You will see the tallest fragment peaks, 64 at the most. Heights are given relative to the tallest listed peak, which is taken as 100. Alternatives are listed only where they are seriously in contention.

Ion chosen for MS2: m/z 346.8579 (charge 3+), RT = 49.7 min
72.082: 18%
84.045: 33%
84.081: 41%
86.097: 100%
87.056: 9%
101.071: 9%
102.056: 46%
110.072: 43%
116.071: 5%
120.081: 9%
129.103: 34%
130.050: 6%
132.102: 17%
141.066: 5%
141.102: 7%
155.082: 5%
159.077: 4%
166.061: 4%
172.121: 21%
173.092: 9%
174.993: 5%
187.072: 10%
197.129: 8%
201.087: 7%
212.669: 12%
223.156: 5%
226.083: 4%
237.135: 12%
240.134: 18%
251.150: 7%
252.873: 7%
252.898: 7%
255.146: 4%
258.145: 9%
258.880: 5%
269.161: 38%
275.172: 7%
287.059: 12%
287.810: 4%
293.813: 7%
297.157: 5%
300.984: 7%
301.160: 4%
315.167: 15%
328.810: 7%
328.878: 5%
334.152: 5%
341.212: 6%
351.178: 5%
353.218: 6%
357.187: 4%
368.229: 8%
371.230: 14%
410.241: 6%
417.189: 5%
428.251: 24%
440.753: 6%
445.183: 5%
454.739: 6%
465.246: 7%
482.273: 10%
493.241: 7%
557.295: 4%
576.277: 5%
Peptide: KEIGENVHI (confidence 99%)
Calculated mass: 1037.5506 Da
Precursor error: +1.3 ppm
Share of listed intensity explained: 62%
Bond coverage: 7 of 8
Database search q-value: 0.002
Observed mass: 1037.552 Da
Stretches of unproven order: K1-E2
Peak identities:
imm V 72.082
imm E-H2O 84.045
imm K-NH3 84.081
imm L/I 86.097
imm N 87.056
imm E 102.056
imm H 110.072
y1 132.102
int GE-CO 159.077
int GE 187.072
int VH 237.135
b2-H2O 240.134
y2-H2O 251.150
b2 258.145
y2 269.161
y5-H2O^2 297.157
int NVH 351.178
b3-H2O 353.218
y3 368.229
b3 371.230
b4-H2O 410.241
b4 428.251
y4-NH3 465.246
y4 482.273
b5 557.295

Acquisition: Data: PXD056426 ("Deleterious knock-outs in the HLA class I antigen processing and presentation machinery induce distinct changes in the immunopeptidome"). Sample from Homo sapiens. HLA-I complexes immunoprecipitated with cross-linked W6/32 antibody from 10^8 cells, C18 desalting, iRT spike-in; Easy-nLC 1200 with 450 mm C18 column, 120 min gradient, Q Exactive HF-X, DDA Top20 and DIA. Recorded for this sample: strain: HAP1; material: cultured cells; extract: HLA class I immunopeptides (W6/32 immunoprecipitation). Digestion protocol: none (no protease). Ion dissociation was performed by HCD.